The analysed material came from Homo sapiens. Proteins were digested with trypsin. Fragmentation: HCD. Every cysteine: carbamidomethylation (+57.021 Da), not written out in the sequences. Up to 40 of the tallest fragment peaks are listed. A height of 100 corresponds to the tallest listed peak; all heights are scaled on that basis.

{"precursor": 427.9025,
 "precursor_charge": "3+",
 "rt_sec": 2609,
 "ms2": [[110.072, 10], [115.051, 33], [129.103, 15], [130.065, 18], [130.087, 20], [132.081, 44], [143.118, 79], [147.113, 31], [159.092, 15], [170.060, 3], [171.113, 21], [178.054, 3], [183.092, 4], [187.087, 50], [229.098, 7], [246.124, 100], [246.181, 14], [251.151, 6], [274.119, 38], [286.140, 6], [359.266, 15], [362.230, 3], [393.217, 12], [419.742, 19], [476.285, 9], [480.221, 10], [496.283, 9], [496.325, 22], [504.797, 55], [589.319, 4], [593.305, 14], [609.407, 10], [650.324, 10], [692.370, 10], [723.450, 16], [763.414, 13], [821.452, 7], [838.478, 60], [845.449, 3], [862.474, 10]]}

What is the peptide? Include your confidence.
- SWGLDNLHLVK - 0.99

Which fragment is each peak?
immonium H at 110.072, y1-H2O+ at 129.103, y1-NH3+ at 130.087, internal-GL-CO at 143.118, y1+ at 147.113, immonium W at 159.092, internal-GL at 171.113, a2+ at 246.124, y2+ at 246.181, internal-LH at 251.151, b2+ at 274.119, internal-GLD at 286.140, y3+ at 359.266, y6++ at 362.230, y7++ at 419.742, y8++ at 476.285, internal-DNLH at 480.221, y9-NH3++ at 496.283, y4+ at 496.325, y9++ at 504.797, y10-NH3++ at 589.319, y5+ at 609.407, y6+ at 723.450, y7-NH3+ at 821.452, y7+ at 838.478

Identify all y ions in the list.
y1, y2, y3, y4, y5, y6, y7, y8 and y9.

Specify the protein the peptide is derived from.
Zinc finger protein 678 (ZNF678, Q5SXM1), residues 58 to 68.

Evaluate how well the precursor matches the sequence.
The theoretical m/z is 427.9032, which gives an error of -1.6 ppm.